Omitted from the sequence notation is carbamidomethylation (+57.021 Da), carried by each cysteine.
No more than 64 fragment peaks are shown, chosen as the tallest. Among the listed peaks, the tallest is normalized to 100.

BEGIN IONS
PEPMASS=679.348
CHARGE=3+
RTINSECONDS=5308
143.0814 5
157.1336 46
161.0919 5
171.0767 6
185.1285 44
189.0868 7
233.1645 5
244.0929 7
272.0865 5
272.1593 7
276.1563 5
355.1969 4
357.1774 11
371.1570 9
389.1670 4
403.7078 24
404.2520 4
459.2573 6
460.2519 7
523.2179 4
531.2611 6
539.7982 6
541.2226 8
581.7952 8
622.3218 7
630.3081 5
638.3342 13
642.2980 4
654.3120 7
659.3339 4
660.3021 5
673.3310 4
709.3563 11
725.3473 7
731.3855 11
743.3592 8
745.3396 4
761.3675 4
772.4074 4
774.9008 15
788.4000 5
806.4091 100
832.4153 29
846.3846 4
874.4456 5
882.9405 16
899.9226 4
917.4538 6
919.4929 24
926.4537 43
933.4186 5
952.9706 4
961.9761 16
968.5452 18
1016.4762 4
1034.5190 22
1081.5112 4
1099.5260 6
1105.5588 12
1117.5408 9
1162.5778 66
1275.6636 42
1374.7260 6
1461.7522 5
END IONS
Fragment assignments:
276.1563  y2 +EK
404.2520  y3 +K
622.3218  y5 +SM
709.3563  y6 +S
806.4091  y7 +P
403.7078  y7++
919.4929  y8 +L
460.2519  y8++
1034.5190  y9 +D
1105.5588  y10 +A
1162.5778  y11 +G
581.7952  y11++
1275.6636  y12 +L
638.3342  y12++
1374.7260  y13 +V
1461.7522  y14 +S
731.3855  y14++
774.9008  y15++ +S
832.4153  y16++ +N(deam)
882.9405  y17++ +T
926.4537  y18++ +S
961.9761  y19++ +A
185.1285  b2 +LA
272.1593  b3 +S
761.3675  b8
874.4456  b9 +L
1117.5408  b12 +GAD
788.4000  y7-H2O
917.4538  y18-H2O++
952.9706  y19-H2O++
355.1969  b4-H2O
743.3592  b8-H2O
1099.5260  b12-H2O
157.1336  a2
161.0919  internal ST-CO
171.0767  internal ST-H2O
189.0868  internal ST
244.0929  internal GAD
357.1774  internal LGAD
389.1670  internal N(deam)SSV
531.2611  internal PSSMK
660.3021  internal PSSMKE
Best match: LASTN(deam)SSVLGADLPSSMKEK (very high, 99%)
Modifications: deamidation on N5 | Molecular formula: C85H146N22O33S | Calculated mass: 2035.0143 Da | Share of listed intensity explained: 85% | Bond coverage: 17 of 19 | Observed mass: 2035.022 Da | Residues whose order the peaks leave open: S16-M17, E19-K20

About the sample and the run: In terms of species, the sample is from Homo sapiens. Sample conditions: strain: HEK293T; material: cells. Protease: trypsin. The technique used to fragment the peptides was HCD.